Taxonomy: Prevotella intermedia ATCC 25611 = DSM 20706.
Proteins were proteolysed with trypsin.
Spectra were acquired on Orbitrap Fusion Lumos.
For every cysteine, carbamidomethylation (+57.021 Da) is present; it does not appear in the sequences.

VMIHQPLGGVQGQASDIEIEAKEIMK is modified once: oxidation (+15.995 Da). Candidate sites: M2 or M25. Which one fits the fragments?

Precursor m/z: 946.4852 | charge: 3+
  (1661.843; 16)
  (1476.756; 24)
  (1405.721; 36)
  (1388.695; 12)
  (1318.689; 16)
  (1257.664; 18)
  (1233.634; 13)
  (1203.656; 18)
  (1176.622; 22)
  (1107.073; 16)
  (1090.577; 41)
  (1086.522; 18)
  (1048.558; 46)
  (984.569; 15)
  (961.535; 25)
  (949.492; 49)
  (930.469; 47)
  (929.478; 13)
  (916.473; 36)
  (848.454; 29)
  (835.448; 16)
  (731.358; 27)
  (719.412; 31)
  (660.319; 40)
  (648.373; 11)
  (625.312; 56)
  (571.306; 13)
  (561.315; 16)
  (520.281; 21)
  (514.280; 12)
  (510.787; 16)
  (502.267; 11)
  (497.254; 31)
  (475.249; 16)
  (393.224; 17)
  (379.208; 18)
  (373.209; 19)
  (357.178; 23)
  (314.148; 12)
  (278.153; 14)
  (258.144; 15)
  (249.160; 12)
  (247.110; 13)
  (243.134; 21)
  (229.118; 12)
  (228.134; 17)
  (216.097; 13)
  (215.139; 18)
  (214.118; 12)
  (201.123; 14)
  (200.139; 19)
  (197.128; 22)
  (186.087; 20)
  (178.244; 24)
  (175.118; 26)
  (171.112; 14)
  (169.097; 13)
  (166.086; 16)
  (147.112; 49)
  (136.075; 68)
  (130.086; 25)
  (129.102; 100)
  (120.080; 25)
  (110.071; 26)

Checked against b5 at 625.312, b9 at 949.492 and b10 at 1048.558: M2 fits, no fit for M25. Modified at M2: VM[+15.9949]IHQPLGGVQGQASDIEIEAKEIMK.

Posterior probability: 99%
Fragment ions:
  110.071 H immonium
  129.102 y1-H2O
  130.086 y1-NH3
  147.112 y1
  171.112 int(LG)
  186.087 int(QG)
  200.139 int(AK)
  214.118 int(GGV)
  215.139 int(IE-CO)
  228.134 int(VQ)
  243.134 int(IE)
  247.110 b2
  258.144 int(KE)
  278.153 y2
  314.148 int(QGQ)
  379.208 int(IHQ)
  475.249 b9²⁺
  497.254 b4
  502.267 y4-H2O
  520.281 y4
  561.315 b5-CH4SO
  625.312 b5
  648.373 y5
  719.412 y6
  835.448 b7
  848.454 y7
  949.492 b9
  961.535 y8
  1048.558 b10
  1090.577 y9
  1107.073 y21²⁺
  1176.622 b11
  1203.656 y10
  1233.634 b12
  1318.689 y11
  1388.695 y12-NH3
  1405.721 y12
  1476.756 y13
  1661.843 y15
Another precursor seems to contribute: LDQFMDLIGKAPESAEK (2+, m/z 946.48): b2 229.118, b3 357.178, y6 660.319, y7 731.358, y9 916.473, y12 1257.664